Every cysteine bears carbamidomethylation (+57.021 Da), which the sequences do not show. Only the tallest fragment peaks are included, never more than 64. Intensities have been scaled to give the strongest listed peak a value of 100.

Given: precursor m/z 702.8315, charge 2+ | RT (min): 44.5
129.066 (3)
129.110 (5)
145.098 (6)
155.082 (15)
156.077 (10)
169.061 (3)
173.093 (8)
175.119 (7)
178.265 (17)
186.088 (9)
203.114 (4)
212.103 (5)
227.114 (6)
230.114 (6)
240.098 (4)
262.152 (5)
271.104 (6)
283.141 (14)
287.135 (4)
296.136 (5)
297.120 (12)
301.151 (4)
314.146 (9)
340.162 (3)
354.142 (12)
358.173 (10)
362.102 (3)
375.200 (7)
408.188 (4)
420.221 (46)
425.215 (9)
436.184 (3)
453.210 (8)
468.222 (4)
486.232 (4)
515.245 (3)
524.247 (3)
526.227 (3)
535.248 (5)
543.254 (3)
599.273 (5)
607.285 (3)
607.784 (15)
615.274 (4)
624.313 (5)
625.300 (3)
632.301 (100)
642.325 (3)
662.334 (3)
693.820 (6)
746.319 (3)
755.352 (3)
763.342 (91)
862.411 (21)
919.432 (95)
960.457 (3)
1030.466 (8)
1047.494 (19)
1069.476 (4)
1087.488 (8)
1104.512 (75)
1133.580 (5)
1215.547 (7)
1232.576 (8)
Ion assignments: 175.119 (y1 +R), 262.152 (y2 +S), 420.221 (y4 +GT), 535.248 (y5 +D), 632.301 (y6 +P), 763.342 (y7 +M), 862.411 (y8 +V), 919.432 (y9 +G), 1047.494 (y10 +Q), 524.247 (y10++), 1104.512 (y11 +G), 1232.576 (y12 +Q), 173.093 (b2 +AT), 301.151 (b3 +Q), 358.173 (b4 +G), 486.232 (b5 +Q), 543.254 (b6 +G), 642.325 (b7 +V), 615.274 (y6-NH3), 746.319 (y7-NH3), 1030.466 (y10-NH3), 515.245 (y10-H2O++), 1087.488 (y11-NH3), 1215.547 (y12-NH3), 607.784 (y12-H2O++), 155.082 (b2-H2O), 283.141 (b3-H2O), 340.162 (b4-H2O), 468.222 (b5-H2O), 526.227 (b6-NH3), 624.313 (b7-H2O), 625.300 (b7-NH3), 755.352 (b8-H2O), 145.098 (a2), 186.088 (QG internal), 212.103 (TQ-H2O internal), 230.114 (TQ internal), 287.135 (TQG internal), 314.146 (QGQ internal)
Proposed peptide: ATQGQGVMPDGTSR (confidence 0.99)
Mods: none | Calculated monoisotopic mass: 1403.6463 Da | Error: +1.5 ppm | Explained intensity: 81% | Cleavages seen: 11 of 13 | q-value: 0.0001 | Observed mass: 1403.648 Da | Stretches of unproven order: A1-T2, G11-T12

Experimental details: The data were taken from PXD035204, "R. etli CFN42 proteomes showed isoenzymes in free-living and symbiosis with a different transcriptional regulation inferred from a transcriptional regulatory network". The biological source of the sample is Rhizobium etli CFN 42. The sample: strain: CFN42; material: free-living cells; setting: free-living culture; time: 6 h growth; medium: minimal medium with ammonium chloride and succinate. Digestion protease: trypsin. The mass spectrometer used was LTQ, with HCD as the fragmentation method.